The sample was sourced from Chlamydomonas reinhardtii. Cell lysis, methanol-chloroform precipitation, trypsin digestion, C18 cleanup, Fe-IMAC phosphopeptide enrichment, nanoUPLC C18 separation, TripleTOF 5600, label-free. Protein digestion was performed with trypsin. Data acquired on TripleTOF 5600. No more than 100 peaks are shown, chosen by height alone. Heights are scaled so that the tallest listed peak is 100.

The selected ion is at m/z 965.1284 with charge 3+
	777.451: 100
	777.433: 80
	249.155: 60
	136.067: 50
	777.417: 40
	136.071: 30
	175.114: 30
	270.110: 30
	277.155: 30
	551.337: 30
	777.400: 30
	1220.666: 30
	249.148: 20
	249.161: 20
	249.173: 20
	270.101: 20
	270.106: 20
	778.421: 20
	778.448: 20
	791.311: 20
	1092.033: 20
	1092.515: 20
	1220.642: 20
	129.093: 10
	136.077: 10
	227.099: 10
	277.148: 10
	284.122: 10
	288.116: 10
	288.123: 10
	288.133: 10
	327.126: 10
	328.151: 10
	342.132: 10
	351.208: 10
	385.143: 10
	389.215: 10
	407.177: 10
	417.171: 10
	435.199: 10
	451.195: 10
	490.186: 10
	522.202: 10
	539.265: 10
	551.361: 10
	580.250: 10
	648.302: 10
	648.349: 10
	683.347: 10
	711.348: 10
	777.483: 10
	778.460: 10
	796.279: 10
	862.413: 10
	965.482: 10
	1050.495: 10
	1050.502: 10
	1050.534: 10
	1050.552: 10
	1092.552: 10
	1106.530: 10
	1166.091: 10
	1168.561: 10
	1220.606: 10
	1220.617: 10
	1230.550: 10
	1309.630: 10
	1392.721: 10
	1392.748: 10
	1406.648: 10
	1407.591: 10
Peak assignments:
777.43 y6+
277.16 b2+
551.34 y4+
249.16 a2+
1092.03 y20++
136.08 imm Y
389.22 y6++
683.35 a6+
711.35 b6+
1050.53 y9+
1220.62 y11+
1392.72 y13+
Likeliest peptide: YLTGEFPGDYGWDTAGLSADPETFKR
Est. probability: 90%
Theoretical neutral mass: 2892.3243 Da; Precursor mass error: +13.5 ppm; Backbone bonds with an ion: 7 of 25; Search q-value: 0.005; Observed mass: 2892.363 Da; Termini: one end was not made by the enzyme; Order not shown by the fragments: Y1-L2, T3-F6, P7-D13, T14-A15, G16-L17, S18-D20, P21-E22, T23-R26